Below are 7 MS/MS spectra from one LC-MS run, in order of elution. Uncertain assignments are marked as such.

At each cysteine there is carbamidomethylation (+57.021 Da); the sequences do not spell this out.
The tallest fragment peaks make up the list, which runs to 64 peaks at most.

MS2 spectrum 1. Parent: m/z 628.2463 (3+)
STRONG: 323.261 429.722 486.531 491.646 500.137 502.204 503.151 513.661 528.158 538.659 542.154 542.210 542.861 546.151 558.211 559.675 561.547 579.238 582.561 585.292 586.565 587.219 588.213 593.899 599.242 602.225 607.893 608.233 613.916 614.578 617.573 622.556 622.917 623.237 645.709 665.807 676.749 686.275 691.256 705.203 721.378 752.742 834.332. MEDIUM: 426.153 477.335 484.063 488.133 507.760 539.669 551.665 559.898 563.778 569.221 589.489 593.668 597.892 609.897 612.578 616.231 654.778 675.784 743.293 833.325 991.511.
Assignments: -
Match: no peptide assigned

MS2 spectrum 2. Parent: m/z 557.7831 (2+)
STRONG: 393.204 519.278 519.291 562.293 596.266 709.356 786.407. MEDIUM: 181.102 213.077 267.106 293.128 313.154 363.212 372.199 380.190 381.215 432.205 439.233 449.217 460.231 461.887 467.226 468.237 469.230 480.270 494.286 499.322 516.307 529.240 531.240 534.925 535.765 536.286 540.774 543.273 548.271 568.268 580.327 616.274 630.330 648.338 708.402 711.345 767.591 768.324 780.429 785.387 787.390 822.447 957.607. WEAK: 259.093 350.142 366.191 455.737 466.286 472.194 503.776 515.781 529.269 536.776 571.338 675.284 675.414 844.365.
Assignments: -
Match: no peptide assigned

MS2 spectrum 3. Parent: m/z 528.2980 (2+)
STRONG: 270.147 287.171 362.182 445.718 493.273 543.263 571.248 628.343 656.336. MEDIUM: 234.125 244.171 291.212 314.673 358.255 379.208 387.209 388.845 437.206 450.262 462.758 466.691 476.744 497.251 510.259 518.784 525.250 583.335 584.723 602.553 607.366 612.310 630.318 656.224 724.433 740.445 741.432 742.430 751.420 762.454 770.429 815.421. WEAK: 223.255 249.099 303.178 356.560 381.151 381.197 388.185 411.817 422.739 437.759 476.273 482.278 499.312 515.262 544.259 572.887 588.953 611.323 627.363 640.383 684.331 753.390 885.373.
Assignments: -
Match: unidentified

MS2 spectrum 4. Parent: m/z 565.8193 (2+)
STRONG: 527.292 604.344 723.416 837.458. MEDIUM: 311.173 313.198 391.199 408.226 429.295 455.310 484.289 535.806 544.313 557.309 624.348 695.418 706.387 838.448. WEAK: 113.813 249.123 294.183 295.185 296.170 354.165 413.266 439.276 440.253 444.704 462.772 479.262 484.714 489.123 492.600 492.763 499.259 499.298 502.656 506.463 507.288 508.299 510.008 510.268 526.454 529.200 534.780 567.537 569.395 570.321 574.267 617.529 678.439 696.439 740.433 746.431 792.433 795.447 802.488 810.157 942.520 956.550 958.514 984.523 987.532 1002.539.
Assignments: -
Match: no reliable match

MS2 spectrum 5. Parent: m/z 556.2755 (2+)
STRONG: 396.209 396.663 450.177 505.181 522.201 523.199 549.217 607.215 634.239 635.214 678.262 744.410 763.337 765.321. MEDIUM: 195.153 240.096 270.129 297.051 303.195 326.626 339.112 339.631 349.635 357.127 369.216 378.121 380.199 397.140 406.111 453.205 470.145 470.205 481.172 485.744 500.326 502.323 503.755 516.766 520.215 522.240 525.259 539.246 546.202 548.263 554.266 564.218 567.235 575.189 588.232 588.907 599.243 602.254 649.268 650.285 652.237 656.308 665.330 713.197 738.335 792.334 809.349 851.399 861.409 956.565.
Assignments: -
Match: no confident match

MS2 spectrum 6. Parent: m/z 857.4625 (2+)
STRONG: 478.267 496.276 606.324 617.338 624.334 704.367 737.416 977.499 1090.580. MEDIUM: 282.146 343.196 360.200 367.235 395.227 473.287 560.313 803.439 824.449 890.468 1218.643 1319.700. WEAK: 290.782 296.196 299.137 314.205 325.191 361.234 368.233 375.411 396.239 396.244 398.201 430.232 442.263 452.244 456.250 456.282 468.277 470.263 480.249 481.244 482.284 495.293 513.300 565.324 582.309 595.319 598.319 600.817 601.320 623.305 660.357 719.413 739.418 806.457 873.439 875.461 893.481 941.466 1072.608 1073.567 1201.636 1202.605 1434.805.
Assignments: -
Match: no peptide assigned

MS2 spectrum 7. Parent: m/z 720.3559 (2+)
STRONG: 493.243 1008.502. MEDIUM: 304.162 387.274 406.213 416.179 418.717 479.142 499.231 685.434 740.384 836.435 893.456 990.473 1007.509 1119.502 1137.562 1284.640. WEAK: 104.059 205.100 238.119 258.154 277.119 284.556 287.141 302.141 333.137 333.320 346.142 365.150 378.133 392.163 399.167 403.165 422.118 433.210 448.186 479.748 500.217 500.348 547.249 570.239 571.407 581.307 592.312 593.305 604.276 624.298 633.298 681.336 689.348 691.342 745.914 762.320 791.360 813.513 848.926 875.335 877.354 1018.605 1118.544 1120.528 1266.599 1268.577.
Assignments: 304.162 y(2), 433.210 y(3), 547.249 y(4), 893.456 b(7), 1007.509 b(8), 633.298 b(10) 2+, 287.141 y(2)-NH3, 416.179 y(3)-NH3, 990.473 b(8)-NH3, 1118.544 b(9)-H2O, 1119.502 b(9)-NH3, 624.298 b(10)-H2O 2+
Match: YSERKQTNEER
Probability: 25%
Next best: none

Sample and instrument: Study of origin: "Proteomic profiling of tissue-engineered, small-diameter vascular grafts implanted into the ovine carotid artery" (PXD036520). Species of origin: Ovis aries. Enzyme used for proteolysis: trypsin. Tandem mass spectra were obtained on timsTOF Pro.